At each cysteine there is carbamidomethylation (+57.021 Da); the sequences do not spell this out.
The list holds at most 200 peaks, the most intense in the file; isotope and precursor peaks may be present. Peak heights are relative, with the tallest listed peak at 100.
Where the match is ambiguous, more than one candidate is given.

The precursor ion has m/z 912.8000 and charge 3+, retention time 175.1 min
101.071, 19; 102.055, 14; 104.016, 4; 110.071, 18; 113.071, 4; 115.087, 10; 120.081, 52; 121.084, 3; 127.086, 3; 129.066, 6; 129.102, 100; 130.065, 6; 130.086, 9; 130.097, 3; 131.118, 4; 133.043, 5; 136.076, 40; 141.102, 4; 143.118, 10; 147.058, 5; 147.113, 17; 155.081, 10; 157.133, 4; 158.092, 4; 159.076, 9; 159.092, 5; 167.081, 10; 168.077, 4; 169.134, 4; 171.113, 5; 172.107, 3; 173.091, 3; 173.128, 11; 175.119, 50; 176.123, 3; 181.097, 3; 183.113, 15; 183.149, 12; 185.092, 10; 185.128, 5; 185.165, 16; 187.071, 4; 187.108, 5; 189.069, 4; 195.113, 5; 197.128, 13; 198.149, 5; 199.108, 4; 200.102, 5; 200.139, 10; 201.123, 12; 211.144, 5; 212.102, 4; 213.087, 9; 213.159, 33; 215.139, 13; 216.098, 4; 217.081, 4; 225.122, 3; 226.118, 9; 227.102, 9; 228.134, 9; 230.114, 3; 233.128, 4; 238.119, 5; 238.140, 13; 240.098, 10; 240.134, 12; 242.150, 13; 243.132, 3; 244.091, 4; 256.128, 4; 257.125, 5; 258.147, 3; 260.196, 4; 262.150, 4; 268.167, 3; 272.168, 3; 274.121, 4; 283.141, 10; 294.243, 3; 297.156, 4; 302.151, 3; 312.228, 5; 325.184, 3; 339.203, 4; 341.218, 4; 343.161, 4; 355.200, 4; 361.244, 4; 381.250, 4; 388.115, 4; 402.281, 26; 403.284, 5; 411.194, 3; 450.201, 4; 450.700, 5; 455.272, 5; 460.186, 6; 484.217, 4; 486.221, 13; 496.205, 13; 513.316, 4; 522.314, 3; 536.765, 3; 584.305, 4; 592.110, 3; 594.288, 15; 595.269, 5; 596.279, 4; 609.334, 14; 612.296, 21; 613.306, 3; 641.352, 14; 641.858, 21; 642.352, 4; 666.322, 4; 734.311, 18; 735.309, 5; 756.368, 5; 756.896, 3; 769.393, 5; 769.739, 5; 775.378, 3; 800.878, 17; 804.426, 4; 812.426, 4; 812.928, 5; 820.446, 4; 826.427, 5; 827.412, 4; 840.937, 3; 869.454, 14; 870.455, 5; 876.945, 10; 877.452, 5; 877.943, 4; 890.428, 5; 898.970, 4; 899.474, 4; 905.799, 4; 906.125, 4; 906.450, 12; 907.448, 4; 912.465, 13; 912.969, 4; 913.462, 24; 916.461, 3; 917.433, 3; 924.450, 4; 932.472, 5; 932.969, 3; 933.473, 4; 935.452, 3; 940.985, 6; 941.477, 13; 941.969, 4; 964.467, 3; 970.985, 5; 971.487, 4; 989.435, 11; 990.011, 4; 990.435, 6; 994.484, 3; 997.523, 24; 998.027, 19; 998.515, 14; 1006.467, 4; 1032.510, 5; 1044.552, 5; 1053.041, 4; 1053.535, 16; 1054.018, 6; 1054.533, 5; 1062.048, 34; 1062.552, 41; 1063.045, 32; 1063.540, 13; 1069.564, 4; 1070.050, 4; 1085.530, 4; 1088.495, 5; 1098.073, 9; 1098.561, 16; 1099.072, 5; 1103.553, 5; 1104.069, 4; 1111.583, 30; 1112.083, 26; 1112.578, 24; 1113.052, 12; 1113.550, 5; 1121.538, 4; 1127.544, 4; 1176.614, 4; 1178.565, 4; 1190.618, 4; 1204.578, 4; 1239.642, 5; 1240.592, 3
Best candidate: [Acetyl]-TNEKVELQELNDRFANYIDKVR
Posterior probability: 90%
Other contenders: none found
Mods: acetylation on the N-terminus; Calculated monoisotopic mass: 2735.3879 Da; Precursor mass error: -3.5 ppm; Precursor neutral mass: 2735.378 Da
Fragment matches:
y1 175.12
y3 402.28
y10++ 641.35
y13++ 812.43
y14++ 876.95
y15++ 940.99
y16++ 997.52
y17++ 1062.05
y18++ 1111.58
b17++ 1054.02
y1-NH3 158.09
y15-NH3++ 932.47
y17-H2O++ 1053.04
y17-NH3++ 1053.54
b2-H2O 240.10
b15-H2O++ 906.45
a2 230.11
internal LND 343.16
immonium Q 101.07
immonium E 102.06
immonium F 120.08
immonium Y 136.08
immonium F isotope 121.08
y1 isotope 176.12
y3 isotope 403.28
y13++ isotope 812.93
y14++ isotope 877.45
y15-NH3++ isotope 932.97
y15-NH3++ 2nd isotope 933.47
y16++ isotope 998.03
y17++ isotope 1062.55
y17++ 2nd isotope 1063.05
y17++ 3rd isotope 1063.54
y18++ isotope 1112.08
y18++ 2nd isotope 1112.58

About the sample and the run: Sample species: Homo sapiens. Recorded for this sample: material: peripheral blood mononuclear cells; treatment: inflammatory stimulation plus dexamethasone; extract: nuclear proteins; method: Q Exactive LC-MS/MS. The protease used was trypsin. Fragmented using HCD.